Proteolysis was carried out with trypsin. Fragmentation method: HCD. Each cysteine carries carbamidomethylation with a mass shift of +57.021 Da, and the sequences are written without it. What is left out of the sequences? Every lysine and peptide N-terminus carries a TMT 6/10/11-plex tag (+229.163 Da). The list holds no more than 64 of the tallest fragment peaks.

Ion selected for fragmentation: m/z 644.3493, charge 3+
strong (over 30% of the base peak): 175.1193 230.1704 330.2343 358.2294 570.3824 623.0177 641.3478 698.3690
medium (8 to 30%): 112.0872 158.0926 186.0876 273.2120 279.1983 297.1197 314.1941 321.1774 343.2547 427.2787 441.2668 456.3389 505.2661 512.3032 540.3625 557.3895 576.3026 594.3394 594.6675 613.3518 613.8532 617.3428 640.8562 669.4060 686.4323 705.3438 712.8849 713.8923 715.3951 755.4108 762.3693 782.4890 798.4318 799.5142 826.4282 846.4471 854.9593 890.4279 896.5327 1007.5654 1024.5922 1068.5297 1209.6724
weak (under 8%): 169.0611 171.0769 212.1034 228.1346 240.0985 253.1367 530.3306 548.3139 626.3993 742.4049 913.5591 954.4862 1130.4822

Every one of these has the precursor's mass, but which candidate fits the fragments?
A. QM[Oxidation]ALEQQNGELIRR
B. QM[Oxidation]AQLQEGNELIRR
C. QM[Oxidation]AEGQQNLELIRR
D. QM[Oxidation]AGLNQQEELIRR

Option: C; peptide: QM[Oxidation]AEGQQNLELIRR.

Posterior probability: 99%
Fragment ions:
175.1193 → y1
557.3895 → y4
279.1983 → y4^2
686.4323 → y5
799.5142 → y6
913.5591 → y7
613.8532 → y10^2
713.8923 → y12^2
358.2294 → b1
505.2661 → b2
576.3026 → b3
705.3438 → b4
762.3693 → b5
890.4279 → b6
158.0926 → y1-NH3
314.1941 → y2-NH3
427.2787 → y3-NH3
540.3625 → y4-NH3
669.4060 → y5-NH3
782.4890 → y6-NH3
896.5327 → y7-NH3
1024.5922 → y8-NH3
512.3032 → y8-H2O^2
1209.6724 → y10-NH3
441.2668 → b2-CH4SO
641.3478 → b4-CH4SO
698.3690 → b5-CH4SO
826.4282 → b6-CH4SO
954.4862 → b7-CH4SO
1068.5297 → b8-CH4SO
330.2343 → a1
623.0177 → precursor-CH4SO^3
186.0876 → internal-GQ
228.1346 → internal-NL
112.0872 → imm R-NH3
230.1704 → whole tag